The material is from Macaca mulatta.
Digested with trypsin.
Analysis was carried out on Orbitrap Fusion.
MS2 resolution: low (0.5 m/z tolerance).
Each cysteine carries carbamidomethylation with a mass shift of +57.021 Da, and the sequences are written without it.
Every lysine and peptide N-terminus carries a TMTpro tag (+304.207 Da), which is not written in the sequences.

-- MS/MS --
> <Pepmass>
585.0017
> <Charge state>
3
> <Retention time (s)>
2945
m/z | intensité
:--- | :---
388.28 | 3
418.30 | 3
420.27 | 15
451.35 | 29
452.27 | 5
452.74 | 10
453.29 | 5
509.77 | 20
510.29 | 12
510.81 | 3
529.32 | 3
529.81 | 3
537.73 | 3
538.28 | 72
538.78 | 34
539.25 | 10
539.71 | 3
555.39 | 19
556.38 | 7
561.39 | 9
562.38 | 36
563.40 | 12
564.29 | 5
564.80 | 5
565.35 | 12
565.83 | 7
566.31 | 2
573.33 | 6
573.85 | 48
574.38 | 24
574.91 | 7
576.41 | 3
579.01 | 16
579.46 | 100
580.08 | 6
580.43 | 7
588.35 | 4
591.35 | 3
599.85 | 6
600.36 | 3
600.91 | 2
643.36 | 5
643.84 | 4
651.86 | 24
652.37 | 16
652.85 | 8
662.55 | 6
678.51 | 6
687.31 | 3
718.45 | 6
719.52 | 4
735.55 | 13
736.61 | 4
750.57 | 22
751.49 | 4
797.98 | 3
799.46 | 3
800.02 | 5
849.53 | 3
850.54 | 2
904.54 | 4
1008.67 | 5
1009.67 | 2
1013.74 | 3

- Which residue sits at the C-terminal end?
  K, lysine.

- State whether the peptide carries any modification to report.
  No, there is none to report.

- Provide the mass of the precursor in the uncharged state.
  The m/z less the proton mass (1.00728), all multiplied by 3, is 1751.983 Da.

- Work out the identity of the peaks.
  b1: 418.30
y1: 451.35
y1 iso1: 452.27
b5^2+: 452.74
b7^2+: 538.28
b2: 555.39
b2 iso1: 556.38
y2-H2O: 561.39
y2-NH3: 562.38
y2-NH3 iso1: 563.40
y2: 579.46
y8^2+: 599.85
b9^2+: 651.86
y3: 678.51
y4: 735.55
y4 iso1: 736.61
y5: 849.53
b5: 904.54

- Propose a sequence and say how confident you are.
  LHYGENGVQK [99%]